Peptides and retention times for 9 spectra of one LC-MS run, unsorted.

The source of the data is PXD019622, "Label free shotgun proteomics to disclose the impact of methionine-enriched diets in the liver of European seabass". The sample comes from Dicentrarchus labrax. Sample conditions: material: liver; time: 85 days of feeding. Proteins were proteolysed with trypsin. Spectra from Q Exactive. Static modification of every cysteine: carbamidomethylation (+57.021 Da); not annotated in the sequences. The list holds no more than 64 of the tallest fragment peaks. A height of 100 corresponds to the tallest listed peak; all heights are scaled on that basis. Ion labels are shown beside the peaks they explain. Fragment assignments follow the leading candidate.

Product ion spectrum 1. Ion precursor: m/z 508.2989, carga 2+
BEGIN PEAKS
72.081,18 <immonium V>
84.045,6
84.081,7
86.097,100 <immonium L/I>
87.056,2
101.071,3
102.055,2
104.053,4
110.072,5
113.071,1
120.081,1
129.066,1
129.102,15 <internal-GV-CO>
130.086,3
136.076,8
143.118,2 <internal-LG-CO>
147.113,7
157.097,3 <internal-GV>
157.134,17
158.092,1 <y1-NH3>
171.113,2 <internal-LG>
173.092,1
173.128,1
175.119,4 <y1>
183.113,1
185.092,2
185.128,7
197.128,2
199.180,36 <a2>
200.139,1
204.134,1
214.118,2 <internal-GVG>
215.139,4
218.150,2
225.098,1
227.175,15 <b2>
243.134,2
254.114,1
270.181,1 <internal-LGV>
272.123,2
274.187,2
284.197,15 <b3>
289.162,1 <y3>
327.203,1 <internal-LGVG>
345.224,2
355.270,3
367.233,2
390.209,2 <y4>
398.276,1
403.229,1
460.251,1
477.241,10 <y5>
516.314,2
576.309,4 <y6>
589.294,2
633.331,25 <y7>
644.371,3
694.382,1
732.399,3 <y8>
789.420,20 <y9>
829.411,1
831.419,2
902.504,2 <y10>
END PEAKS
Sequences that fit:
1. ILGVGVSTGGR - 0.99
RT (min): 51.1

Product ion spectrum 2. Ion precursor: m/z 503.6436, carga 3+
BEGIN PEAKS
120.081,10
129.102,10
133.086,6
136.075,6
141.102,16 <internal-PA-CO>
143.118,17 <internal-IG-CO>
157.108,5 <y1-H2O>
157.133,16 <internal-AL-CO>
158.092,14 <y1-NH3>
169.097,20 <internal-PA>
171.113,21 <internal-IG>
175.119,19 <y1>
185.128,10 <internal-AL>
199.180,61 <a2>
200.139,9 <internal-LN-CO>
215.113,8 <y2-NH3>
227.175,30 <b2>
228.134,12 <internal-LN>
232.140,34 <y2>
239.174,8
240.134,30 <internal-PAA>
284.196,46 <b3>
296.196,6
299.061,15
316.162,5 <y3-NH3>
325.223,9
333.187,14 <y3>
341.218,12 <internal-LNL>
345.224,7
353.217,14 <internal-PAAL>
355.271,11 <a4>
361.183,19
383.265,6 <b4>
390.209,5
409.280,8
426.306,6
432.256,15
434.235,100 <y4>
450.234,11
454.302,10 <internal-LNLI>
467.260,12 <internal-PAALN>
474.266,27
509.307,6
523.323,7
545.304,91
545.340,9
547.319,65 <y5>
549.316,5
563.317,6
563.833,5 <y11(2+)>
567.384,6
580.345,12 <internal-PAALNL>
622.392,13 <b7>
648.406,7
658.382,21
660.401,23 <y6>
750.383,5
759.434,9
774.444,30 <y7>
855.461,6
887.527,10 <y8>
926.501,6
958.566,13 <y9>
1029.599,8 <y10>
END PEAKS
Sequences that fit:
1. LIGVPAALNLITTGR - 0.99
RT (min): 135.7

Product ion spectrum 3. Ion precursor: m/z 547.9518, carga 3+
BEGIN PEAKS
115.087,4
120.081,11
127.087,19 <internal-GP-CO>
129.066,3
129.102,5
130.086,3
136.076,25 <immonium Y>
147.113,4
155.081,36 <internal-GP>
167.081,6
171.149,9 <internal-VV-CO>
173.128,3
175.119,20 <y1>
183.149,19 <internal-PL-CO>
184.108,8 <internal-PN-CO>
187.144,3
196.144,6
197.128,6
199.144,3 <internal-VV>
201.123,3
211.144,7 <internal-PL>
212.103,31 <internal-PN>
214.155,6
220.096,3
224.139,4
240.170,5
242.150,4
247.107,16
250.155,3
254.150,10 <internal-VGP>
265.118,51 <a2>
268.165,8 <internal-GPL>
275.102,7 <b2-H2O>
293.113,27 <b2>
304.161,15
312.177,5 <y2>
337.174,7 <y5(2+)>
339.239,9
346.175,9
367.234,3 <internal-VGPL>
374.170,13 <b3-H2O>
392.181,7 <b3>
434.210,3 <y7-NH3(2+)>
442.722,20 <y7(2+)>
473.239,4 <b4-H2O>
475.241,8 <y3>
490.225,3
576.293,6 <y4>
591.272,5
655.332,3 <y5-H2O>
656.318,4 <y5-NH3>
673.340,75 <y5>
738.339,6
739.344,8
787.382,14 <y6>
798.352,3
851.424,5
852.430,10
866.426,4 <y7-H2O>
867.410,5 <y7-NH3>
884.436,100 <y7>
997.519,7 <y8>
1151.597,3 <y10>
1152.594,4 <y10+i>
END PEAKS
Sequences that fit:
1. EYVVGPLPNPTYHR - 0.99
RT (min): 66.9

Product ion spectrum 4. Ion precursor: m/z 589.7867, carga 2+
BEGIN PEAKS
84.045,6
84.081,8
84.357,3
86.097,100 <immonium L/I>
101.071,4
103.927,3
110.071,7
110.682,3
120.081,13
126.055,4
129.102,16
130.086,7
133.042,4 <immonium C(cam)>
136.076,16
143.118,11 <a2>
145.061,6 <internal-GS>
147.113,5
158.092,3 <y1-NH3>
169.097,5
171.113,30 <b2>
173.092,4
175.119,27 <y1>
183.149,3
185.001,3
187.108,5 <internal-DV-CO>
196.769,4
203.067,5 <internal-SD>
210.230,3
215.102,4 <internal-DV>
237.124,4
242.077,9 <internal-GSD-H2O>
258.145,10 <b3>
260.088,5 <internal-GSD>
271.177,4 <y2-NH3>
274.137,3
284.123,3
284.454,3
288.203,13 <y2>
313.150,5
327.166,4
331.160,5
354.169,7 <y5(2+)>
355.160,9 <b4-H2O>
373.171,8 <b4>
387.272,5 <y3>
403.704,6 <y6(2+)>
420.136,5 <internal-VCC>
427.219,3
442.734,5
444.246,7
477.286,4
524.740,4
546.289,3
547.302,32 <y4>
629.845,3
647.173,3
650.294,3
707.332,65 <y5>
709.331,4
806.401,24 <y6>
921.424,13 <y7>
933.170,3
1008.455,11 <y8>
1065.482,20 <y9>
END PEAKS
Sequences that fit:
1. LGSDVCCVLR - 0.99
RT (min): 57.0

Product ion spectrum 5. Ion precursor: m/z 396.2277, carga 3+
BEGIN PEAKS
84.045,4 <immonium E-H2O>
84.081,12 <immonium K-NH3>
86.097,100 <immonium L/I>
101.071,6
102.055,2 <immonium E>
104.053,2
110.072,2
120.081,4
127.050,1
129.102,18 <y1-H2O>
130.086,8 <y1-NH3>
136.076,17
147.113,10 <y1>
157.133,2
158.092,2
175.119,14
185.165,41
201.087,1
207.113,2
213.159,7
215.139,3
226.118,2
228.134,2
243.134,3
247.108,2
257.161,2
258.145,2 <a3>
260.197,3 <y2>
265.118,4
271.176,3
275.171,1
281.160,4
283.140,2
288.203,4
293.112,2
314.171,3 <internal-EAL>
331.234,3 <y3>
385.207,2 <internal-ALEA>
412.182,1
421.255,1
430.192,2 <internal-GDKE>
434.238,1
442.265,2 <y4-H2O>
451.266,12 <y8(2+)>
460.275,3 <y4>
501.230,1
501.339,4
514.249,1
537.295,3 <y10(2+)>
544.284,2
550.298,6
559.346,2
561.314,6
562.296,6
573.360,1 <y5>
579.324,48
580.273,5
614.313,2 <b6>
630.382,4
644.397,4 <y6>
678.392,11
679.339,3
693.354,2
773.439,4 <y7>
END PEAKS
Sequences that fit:
1. IGDKEALEAIK - 0.99
RT (min): 39.9

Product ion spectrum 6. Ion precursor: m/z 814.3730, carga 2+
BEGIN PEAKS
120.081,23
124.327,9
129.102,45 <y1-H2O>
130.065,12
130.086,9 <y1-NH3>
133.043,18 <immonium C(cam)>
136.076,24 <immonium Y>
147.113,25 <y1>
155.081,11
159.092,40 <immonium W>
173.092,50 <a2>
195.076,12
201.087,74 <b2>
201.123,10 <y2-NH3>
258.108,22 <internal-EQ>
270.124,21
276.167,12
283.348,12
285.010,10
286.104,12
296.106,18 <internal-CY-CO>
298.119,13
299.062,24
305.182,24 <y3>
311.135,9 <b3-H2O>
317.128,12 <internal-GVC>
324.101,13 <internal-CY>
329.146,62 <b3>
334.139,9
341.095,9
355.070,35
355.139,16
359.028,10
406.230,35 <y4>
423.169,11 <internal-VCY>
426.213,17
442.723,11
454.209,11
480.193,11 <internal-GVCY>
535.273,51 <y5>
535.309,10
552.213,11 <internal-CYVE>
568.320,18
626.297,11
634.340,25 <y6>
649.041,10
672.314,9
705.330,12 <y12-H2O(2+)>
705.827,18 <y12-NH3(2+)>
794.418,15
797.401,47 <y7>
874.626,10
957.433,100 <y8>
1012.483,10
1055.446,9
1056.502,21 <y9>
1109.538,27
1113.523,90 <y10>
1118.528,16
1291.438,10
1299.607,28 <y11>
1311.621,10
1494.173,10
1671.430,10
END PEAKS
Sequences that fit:
1. AEQWGVCYVETSAK - 0.99
RT (min): 76.2

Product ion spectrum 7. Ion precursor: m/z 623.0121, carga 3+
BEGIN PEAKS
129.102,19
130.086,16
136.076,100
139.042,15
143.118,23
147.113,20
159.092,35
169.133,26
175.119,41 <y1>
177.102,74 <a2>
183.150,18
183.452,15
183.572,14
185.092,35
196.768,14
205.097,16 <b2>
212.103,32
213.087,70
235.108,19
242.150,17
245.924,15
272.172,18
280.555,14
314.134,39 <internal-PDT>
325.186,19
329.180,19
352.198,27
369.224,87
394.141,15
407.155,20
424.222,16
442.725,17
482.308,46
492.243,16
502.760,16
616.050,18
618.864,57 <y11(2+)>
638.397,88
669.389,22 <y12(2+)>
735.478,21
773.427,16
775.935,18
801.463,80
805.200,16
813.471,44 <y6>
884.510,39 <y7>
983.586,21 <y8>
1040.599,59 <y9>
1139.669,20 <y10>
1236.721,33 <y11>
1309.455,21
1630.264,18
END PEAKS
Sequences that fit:
1. GFIPDTPVGVAHFLLQR - 0.99
RT (min): 139.5

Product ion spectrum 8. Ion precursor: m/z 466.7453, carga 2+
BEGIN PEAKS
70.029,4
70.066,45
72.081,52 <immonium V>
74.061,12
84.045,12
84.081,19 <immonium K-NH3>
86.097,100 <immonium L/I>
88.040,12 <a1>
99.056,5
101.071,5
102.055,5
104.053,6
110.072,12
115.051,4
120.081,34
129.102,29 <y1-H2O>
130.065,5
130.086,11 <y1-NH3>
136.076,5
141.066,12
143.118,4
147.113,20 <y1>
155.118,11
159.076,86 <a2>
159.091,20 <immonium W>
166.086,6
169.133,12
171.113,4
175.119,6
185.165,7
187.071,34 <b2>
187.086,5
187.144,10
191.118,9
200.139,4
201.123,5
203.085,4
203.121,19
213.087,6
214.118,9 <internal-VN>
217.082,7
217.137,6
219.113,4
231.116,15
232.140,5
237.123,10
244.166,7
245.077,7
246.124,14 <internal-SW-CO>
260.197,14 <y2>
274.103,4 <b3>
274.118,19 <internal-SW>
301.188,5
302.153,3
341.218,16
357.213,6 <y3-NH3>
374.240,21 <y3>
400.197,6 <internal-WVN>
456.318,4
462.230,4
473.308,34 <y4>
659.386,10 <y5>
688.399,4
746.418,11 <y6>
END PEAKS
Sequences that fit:
1. DASWVNLK - 0.99
RT (min): 70.4

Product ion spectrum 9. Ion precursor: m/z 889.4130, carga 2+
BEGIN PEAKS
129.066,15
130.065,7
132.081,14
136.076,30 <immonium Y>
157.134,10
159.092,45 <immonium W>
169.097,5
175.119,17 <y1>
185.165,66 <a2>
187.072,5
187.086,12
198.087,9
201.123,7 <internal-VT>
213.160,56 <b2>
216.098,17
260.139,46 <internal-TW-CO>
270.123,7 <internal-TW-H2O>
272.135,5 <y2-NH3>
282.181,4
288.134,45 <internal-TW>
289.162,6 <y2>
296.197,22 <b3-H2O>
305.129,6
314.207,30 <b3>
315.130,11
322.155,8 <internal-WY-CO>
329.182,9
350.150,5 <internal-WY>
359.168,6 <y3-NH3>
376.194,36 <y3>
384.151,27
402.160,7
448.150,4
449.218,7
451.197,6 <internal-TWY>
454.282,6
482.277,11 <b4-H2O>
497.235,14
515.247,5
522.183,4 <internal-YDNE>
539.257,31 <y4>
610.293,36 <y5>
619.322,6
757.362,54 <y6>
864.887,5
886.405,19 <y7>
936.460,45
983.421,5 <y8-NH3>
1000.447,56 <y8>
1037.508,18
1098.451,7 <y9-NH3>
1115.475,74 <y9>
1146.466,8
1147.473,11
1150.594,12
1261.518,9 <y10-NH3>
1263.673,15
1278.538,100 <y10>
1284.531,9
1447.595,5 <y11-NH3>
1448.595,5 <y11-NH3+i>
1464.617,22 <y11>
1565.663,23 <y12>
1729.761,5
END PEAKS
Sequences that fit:
1. LVTWYDNEFAYSNR - 0.99
RT (min): 105.6